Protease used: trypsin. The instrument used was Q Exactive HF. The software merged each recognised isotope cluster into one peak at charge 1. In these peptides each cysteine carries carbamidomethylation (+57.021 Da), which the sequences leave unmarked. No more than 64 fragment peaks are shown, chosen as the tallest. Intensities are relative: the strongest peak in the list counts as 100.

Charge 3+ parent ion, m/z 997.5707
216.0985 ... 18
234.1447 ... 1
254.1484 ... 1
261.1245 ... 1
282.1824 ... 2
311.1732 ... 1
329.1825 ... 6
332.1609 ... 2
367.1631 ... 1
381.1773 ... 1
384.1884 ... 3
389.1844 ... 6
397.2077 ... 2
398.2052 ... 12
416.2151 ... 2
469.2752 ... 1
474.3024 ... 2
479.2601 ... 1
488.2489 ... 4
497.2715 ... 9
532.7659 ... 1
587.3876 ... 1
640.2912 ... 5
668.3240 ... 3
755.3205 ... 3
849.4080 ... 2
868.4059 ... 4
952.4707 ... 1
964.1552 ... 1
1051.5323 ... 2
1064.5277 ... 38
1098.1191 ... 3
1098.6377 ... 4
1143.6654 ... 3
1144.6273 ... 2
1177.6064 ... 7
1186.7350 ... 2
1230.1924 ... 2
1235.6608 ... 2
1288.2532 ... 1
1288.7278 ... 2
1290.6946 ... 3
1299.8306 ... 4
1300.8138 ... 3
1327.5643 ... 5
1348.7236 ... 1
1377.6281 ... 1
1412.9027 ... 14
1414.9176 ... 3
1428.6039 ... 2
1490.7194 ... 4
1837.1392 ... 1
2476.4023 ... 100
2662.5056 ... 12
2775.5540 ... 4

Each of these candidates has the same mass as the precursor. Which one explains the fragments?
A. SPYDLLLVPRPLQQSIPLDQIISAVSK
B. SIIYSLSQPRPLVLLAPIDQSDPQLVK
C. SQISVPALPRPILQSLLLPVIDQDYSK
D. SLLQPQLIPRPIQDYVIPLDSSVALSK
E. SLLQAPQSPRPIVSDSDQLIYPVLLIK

(C)
Per candidate, the matched b and y ions number 1 for A, 0 for B, 16 for C, 1 for D and 1 for E.

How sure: 99%
Peaks accounted for: {"2476.4023": "y22", "1064.5277": "y9", "216.0985": "b2", "398.2052": "b4-18", "2662.5056": "y24", "497.2715": "b5-18", "1177.6064": "y10", "329.1825": "b3", "640.2912": "y5", "868.4059": "y7", "1290.6946": "y11", "1098.1191": "y19^2+", "668.3240": "internal PVIDQD", "755.3205": "y6", "1288.7278": "b24-18^2+", "1230.1924": "y22-17^2+", "282.1824": "internal PAL", "416.2151": "b4", "397.2077": "y3", "311.1732": "b3-18", "1288.2532": "y23^2+", "234.1447": "y2", "532.7659": "y9^2+"}